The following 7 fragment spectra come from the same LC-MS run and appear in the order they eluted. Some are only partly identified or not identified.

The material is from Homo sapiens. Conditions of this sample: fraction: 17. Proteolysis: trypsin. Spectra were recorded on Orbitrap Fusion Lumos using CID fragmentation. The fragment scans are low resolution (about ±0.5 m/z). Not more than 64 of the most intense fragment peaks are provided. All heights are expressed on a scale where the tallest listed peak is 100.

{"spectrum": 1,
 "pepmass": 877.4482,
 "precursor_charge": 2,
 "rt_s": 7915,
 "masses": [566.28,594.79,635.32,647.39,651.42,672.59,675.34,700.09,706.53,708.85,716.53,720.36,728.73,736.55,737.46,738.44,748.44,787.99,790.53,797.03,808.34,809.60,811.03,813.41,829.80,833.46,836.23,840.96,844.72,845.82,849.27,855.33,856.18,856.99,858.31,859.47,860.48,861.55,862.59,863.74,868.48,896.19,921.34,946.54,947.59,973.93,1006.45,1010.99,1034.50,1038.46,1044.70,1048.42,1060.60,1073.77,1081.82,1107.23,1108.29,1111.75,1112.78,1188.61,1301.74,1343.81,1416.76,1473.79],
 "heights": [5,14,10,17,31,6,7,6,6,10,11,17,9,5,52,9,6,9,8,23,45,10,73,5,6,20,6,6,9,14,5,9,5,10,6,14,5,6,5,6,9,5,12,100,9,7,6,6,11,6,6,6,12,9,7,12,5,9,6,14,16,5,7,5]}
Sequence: (+229.16)-TM(+15.99)LELLNQLDGFD (prob. 90%); else (+229.16)-TM(+15.99)LELINQLDGFD (prob. 5%)
Precursor mass error: +0.7 ppm
Neutral mass: 1752.882 Da
Identified fragments for the leading candidate: 566.28 is y5; 720.36 is b4; 808.34 is y7; 833.46 is b5; 868.48 is p-H2O^2+; 921.34 is y8; 946.54 is b6; 947.59 is b6 M+1; 1034.50 is y9; 1060.60 is b7; 1188.61 is b8; 1301.74 is b9; 1416.76 is b10; 1473.79 is b11

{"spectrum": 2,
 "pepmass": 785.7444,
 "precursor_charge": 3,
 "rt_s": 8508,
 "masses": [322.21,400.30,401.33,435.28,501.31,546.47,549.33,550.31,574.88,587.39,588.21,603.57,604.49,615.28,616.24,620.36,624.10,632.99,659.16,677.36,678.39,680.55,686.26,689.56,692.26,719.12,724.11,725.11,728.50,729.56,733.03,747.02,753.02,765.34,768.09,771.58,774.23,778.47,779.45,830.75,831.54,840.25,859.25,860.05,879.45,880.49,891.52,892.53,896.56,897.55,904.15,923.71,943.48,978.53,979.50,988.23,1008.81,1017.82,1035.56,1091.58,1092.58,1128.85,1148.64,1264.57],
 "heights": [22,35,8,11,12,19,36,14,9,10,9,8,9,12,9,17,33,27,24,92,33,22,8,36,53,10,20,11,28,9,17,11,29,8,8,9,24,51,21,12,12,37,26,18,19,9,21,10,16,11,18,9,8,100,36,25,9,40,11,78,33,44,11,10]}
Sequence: (+229.16)-GITNLC(+47.98)VIGGDGSLTGANLFR (prob. 70%); else (+229.16)-GITNLC(+47.98)VIGGDGSLTGANIFR (prob. 15%)
Neutral mass: 2354.211 Da
Identified fragments for the leading candidate: 322.21 is y2; 400.30 is b2; 401.33 is b2 M+1; 435.28 is y3; 501.31 is b3; 549.33 is y4; 550.31 is y4 M+1; 587.39 is a4; 603.57 is b10^2+; 604.49 is y12^2+; 615.28 is b4; 620.36 is y5; 632.99 is y13^2+; 677.36 is y6; 678.39 is y6 M+1; 680.55 is b12-H2O^2+ or y14-H2O^2+; 689.56 is y14^2+ or b12^2+; 724.11 is b13-H2O^2+; 728.50 is b5; 729.56 is b5 M+1; 733.03 is b13^2+; 778.47 is y7; 779.45 is y7 M+1; 840.25 is b15^2+; 879.45 is b6; 880.49 is b6 M+1; 891.52 is y8; 892.53 is y8 M+1; 904.15 is b17^2+; 978.53 is y9 or b7; 1017.82 is b19^2+; 1035.56 is y10; 1091.58 is b8; 1092.58 is b8 M+1; 1148.64 is b9; 1264.57 is y13

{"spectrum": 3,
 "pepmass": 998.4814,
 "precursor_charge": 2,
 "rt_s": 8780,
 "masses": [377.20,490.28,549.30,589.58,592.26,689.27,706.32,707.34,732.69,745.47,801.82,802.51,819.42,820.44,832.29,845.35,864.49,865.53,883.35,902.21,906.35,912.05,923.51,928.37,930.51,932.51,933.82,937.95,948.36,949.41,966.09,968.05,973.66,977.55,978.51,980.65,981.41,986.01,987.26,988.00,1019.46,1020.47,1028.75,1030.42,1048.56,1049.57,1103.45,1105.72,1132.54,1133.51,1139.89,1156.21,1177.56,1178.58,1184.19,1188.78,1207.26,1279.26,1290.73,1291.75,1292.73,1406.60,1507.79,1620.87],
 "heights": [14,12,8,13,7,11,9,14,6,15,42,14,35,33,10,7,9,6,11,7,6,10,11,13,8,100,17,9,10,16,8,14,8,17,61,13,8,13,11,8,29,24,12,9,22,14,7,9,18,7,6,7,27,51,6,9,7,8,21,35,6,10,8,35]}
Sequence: (+229.16)-TAFDEAIAELDTLNED (prob. 99%)
Precursor mass error: -2.0 ppm
Neutral mass: 1994.948 Da
Identified fragments: 377.20 is y3; 490.28 is y4; 549.30 is b3; 689.27 is y6-NH3; 706.32 is y6; 819.42 is y7; 864.49 is b6; 865.53 is b6 M+1; 930.51 is y8-H2O; 948.36 is y8; 977.55 is b7; 1019.46 is y9; 1020.47 is y9 M+1; 1048.56 is b8; 1049.57 is b8 M+1; 1132.54 is y10; 1133.51 is y10 M+1; 1177.56 is b9; 1290.73 is b10

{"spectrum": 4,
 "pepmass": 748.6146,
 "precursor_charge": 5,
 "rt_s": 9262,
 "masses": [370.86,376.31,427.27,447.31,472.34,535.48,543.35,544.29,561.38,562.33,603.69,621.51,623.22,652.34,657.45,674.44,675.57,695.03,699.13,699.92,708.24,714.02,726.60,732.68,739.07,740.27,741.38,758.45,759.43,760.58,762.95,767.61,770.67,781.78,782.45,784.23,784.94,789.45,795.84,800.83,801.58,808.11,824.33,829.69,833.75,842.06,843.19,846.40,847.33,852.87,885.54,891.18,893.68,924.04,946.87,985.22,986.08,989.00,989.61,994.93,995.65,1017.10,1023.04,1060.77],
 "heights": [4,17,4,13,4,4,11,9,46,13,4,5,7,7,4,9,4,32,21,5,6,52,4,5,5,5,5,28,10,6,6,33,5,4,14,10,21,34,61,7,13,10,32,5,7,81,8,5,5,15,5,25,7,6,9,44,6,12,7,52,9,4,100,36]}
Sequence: (+229.16)-ELASQPDVDGFLVGGASLK(+229.16)PEFVDIINAK(+229.16) and a sodium ion in place of a proton (+21.982 Da), position not fixed by the fragments (prob. 90%)
Neutral mass: 3738.037 Da
Identified fragments: 376.31 is y1; 447.31 is y2; 472.34 is b2; 543.35 is b3; 561.38 is y3; 562.33 is y3 M+1; 657.45 is y4-NH3; 674.44 is y4; 675.57 is y4 M+1; 695.03 is y15^3+ or b11^2+; 699.13 is y10^2+; 714.02 is y16^3+; 758.45 is b5; 759.43 is b5 M+1; 852.87 is y20^3+; 891.18 is y21^3+; 893.68 is b16^2+; 994.93 is y24^3+

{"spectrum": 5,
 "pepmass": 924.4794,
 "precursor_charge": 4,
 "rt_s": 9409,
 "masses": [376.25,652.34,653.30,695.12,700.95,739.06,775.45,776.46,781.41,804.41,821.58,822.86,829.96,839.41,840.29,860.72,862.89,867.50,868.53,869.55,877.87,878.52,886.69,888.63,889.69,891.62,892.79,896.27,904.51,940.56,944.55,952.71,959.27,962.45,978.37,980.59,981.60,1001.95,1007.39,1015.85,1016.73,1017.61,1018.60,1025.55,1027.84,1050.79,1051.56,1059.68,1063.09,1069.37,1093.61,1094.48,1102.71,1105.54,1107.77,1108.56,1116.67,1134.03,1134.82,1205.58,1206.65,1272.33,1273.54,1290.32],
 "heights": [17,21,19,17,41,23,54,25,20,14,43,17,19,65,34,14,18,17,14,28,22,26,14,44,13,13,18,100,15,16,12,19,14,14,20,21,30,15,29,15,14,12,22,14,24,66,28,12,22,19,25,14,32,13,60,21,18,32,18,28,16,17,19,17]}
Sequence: (+229.16)-LVGEFLEVTC(+47.98)INPTFIC(+57.02)DHPQIM(+15.99)SPLAK(+229.16) (prob. 35%)
Neutral mass: 3693.888 Da
Identified fragments: 376.25 is y1; 700.95 is y16^3+; 775.45 is b5; 776.46 is b5 M+1; 821.58 is y12^2+; 888.63 is b6; 889.69 is b6 M+1; 891.62 is y6; 1001.95 is y15^2+; 1027.84 is b16^2+; 1050.79 is y16^2+; 1107.77 is y17^2+ or b17^2+; 1116.67 is b8; 1290.32 is y20^2+

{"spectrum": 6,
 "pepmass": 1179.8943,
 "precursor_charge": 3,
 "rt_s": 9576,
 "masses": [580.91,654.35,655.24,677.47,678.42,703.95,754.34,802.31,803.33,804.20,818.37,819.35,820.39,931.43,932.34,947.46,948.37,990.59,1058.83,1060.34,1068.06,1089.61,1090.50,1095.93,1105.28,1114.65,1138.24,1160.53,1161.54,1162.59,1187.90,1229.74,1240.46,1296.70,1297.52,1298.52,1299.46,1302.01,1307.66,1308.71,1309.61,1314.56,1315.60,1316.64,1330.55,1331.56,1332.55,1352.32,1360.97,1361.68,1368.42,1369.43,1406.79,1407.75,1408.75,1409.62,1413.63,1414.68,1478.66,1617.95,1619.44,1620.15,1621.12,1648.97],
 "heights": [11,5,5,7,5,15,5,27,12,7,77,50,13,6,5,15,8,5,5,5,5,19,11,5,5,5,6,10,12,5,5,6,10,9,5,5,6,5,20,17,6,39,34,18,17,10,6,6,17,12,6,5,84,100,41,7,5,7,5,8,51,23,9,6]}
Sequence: (+229.16)-IGYNPDTVAFVPISGWNGDNMLEPSANM(+15.99)PW (prob. 75%)
Neutral mass: 3536.661 Da
Identified fragments: 580.91 is b9^2+; 677.47 is b4; 703.95 is b11^2+; 818.37 is y7; 819.35 is y7 M+1; 947.46 is y8; 948.37 is y8 M+1; 990.59 is b7; 1089.61 is b8; 1090.50 is b8 M+1; 1160.53 is b9; 1307.66 is b10; 1308.71 is b10 M+1; 1360.97 is b23^2+; 1406.79 is b11

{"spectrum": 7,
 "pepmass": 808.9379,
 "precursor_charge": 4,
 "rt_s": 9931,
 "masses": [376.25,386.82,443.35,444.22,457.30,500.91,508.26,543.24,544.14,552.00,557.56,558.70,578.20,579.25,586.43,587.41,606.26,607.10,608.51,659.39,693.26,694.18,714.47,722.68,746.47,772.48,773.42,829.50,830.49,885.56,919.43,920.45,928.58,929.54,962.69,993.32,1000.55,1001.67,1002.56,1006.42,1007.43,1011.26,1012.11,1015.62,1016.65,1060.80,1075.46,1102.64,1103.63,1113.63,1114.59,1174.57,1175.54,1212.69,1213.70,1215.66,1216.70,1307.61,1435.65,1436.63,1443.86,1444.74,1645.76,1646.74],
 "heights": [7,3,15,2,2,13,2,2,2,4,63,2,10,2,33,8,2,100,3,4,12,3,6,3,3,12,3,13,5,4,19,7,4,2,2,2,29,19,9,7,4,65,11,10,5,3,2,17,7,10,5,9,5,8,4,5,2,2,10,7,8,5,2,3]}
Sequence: (+229.16)-NLSDLIDLVPSLC(+47.98)EDLLSSVDQPLK(+229.16) (prob. 75%)
Neutral mass: 3231.722 Da
Identified fragments: 376.25 is y1; 443.35 is b6^2+; 457.30 is b2; 500.91 is b7^2+; 552.00 is y8^2+; 557.56 is b8^2+; 586.43 is y3; 587.41 is y3 M+1; 607.10 is b9^2+; 608.51 is y9^2+; 659.39 is b4; 714.47 is y4; 722.68 is y11^2+; 746.47 is b12-H2O^2+; 772.48 is b5; 773.42 is b5 M+1; 829.50 is y5; 830.49 is y5 M+1; 885.56 is b6; 919.43 is y14^2+; 928.58 is y6; 929.54 is y6 M+1; 1000.55 is b7; 1001.67 is b7 M+1; 1011.26 is y16^2+; 1015.62 is y7; 1016.65 is y7 M+1; 1060.80 is y17^2+; 1102.64 is y8; 1103.63 is y8 M+1; 1113.63 is b8; 1114.59 is b8 M+1; 1174.57 is y19^2+; 1212.69 is b9; 1213.70 is b9 M+1; 1215.66 is y9; 1216.70 is y9 M+1; 1443.86 is y11; 1444.74 is y11 M+1